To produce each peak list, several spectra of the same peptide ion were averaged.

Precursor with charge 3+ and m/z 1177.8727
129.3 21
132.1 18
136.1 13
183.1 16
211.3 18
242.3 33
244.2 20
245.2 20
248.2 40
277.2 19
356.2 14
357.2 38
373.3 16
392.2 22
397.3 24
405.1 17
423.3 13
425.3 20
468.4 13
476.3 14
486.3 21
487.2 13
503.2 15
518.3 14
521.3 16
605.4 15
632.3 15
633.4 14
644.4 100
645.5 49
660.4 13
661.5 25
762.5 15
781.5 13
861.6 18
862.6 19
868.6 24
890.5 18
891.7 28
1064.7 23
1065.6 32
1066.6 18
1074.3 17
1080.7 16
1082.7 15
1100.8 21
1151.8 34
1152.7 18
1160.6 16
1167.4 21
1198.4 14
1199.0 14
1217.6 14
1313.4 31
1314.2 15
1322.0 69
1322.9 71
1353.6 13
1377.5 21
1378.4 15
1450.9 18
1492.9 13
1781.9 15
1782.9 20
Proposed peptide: LQDEFEQPLVDASYDGQENSDSPVSHPALDTK
Chance of being right: 0.99
Mods: none
Formula: C151H227N39O59
Theoretical neutral mass: 3530.5961 Da
Explained intensity: 47%
Residues the ladder does not order: L1-Q2, F5-E6, P8-V10, D11-A12, S13-D15, G16-N19, S20-D21, P23-V24, P27-A28, L29-D30, T31-K32
Peak assignments: 136.1 imm Y, 242.3 b2, 248.2 y2, 357.2 b3, 468.4 b4-H2O, 476.3 y4, 486.3 b4, 605.4 a5, 644.4 y6, 645.5 y6 iso1, 762.5 b6, 781.5 y7, 868.6 y8, 890.5 b7, 891.7 y17²⁺, 1064.7 y10, 1074.3 y20²⁺, 1151.8 y11, 1152.7 y11 iso1, 1167.4 y22²⁺, 1322.0 y25²⁺, 1353.6 y13, 1781.9 y17, 1782.9 y17 iso1

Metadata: Sample: Zea mays. Dissociation method: HCD. The fragment scans are low resolution (about ±0.5 m/z).